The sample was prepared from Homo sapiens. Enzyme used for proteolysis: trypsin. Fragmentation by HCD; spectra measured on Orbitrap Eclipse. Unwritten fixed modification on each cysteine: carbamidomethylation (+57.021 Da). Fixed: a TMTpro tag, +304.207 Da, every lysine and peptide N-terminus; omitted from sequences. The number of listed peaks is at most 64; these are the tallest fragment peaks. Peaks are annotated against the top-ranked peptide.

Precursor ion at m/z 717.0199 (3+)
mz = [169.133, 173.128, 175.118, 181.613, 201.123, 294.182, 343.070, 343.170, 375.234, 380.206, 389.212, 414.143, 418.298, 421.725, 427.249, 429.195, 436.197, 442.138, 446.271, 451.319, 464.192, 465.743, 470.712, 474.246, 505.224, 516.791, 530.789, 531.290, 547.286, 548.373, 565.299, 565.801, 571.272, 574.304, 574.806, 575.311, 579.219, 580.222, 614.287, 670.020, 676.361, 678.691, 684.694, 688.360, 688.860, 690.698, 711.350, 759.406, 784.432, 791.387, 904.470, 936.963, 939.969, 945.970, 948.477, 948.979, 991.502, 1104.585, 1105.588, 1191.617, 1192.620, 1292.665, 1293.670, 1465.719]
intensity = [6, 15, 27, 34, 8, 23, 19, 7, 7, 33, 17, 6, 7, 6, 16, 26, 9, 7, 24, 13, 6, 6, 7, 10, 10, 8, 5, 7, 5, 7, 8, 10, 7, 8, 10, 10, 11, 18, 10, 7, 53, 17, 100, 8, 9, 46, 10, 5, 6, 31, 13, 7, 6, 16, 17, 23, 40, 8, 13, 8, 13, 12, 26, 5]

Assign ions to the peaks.
175.118 y(1), 375.234 y(3), 446.271 y(4), 575.311 y(5), 676.361 y(6), 791.387 y(7), 904.470 y(8), 991.502 y(9), 1104.585 y(10), 1191.617 y(11), 1292.665 y(12), 343.170 b(3)++, 429.195 b(5)++, 294.182 b(3)-H3PO4++, 759.406 b(5)-H3PO4, 380.206 b(5)-H3PO4++, 470.712 b(6)-H2O++, 474.246 b(7)-H3PO4++, 530.789 b(8)-H3PO4++, 574.304 b(9)-H3PO4++, 614.287 b(9)-H2O++, 688.360 b(11)-H3PO4++, 173.128 SI-CO internal, 201.123 SI internal, 531.290 b(8)-H3PO4++ 13C, 574.806 b(9)-H3PO4++ 13C, 688.860 b(11)-H3PO4++ 13C

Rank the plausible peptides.
RGS(+79.97)GDTSISIDTEASIR
Est. probability: 99%
Competing matches: none close